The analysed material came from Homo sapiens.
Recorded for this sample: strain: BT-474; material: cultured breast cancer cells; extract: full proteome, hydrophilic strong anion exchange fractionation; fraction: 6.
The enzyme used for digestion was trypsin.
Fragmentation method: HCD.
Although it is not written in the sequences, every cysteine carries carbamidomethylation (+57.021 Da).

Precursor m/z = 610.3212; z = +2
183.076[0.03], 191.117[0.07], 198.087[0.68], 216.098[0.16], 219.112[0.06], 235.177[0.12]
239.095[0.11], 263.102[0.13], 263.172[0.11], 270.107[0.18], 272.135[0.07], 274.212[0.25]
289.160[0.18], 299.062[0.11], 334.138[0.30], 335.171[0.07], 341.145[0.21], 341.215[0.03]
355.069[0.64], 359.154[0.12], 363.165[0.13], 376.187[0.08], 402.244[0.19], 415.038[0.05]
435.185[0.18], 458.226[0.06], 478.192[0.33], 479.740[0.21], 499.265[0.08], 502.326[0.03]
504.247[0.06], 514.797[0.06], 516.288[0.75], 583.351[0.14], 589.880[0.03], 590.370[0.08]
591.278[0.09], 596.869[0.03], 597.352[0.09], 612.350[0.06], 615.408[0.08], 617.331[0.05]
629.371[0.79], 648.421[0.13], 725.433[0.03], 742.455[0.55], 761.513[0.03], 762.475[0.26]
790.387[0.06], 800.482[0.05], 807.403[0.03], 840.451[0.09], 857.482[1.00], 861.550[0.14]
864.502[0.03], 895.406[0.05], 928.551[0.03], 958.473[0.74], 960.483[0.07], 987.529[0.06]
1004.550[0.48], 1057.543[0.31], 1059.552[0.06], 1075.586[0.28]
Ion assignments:
ion	m/z
int. AF-28	191.117
b2-18	198.087
b2	216.098
int. AF	219.112
int. FD	263.102
y2-17	272.135
y2	289.160
int. AFD	334.138
a3	335.171
int. LLN	341.215
b3	363.165
int. FDL	376.187
y3	402.244
b4	478.192
y4-17	499.265
y4	516.288
b5	591.278
y5-17	612.350
y5	629.371
y6-17	725.433
y6	742.455
y7-17	840.451
y7	857.482
y8-17	987.529
y8	1004.550
y9	1075.586
Rank 1: [+43.0058]-TAFDLLNLNR
Confidence: 0.99
Formula: C53H86N16O17
Theoretical neutral mass: 1218.6357 Da
Protein: Integrator complex subunit 6 (INTS6, Q9UL03)
Organism: Homo sapiens
Precursor neutral mass: 1218.628 Da
Order taken from the database: N9-R10